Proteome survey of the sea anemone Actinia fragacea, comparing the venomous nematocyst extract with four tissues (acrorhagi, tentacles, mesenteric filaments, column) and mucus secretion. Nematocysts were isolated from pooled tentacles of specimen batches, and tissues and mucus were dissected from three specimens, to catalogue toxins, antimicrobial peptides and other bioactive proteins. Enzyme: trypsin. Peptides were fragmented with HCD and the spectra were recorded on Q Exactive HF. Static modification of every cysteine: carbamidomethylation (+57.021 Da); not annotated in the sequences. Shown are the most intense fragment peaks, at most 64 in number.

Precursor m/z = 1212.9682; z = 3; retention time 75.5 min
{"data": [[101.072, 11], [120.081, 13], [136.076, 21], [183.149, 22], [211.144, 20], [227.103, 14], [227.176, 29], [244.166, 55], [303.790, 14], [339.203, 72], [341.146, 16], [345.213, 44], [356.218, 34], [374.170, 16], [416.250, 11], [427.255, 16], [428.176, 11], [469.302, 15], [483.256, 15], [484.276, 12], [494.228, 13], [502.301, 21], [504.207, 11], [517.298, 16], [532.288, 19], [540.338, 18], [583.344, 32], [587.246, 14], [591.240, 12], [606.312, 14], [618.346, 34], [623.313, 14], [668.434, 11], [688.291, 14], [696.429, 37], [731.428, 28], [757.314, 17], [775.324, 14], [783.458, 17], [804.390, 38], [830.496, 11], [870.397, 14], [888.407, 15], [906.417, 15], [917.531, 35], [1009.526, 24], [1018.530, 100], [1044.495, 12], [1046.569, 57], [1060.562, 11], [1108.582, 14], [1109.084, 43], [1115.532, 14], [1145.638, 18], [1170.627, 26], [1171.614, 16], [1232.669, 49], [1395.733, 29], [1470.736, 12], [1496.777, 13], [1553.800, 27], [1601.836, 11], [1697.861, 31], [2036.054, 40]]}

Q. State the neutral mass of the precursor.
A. Take the m/z, subtract 1.00728, multiply what remains by 3, and you get 3635.883 Da.

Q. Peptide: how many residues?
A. A total of 35 residues.

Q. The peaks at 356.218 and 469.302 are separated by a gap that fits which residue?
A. Difference 113.084, in line with leucine or isoleucine (L/I) (residue mass 113.084).

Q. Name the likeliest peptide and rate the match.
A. LLEIAGVSPNEYTTIPLQGSGTYSVESVITTATPK
Conf.: 0.99
Competing matches: nothing close

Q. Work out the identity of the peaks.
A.
| m/z | ion |
|---|---|
| 1018.530 | y_20 2+ |
| 339.203 | int(PLQ) |
| 1046.569 | y_10 |
| 244.166 | y_2 |
| 1232.669 | y_12 |
| 345.213 | y_3 |
| 2036.054 | y_20 |
| 696.429 | b_7 |
| 917.531 | y_9 |
| 356.218 | b_3 |
| 618.346 | y_6 |
| 1697.861 | y_17 |
| 1395.733 | y_13 |
| 227.176 | b_2 |
| 731.428 | y_7 |
| 1553.800 | y_15 |
| 1009.526 | y_20-H2O 2+ |
| 183.149 | int(IP-CO) |
| 136.076 | imm(Y) |
| 211.144 | int(IP) |
| 540.338 | b_5 |
| 1145.638 | y_11 |
| 783.458 | b_8 |
| 517.298 | y_5 |
| 341.146 | int(PNE) |
| 427.255 | int(LEIA) |
| 469.302 | b_4 |
| 483.256 | int(PLQGS) |
| 1496.777 | y_14 |
| 1470.736 | b_14-H2O |
| 830.496 | y_8 |
| 416.250 | y_4 |
| 101.072 | imm(Q) |
| 428.176 | int(SPNE) |
| 668.434 | a_7 |
| 1601.836 | b_15 |
| 504.207 | int(PNEY) |

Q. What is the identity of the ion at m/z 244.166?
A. The signal at m/z 244.166 corresponds to y_2, namely the last 2 residues (PK), charge 1+.

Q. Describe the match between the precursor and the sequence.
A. The theoretical value, m/z 1212.9680, yields a relative error of +0.2 ppm.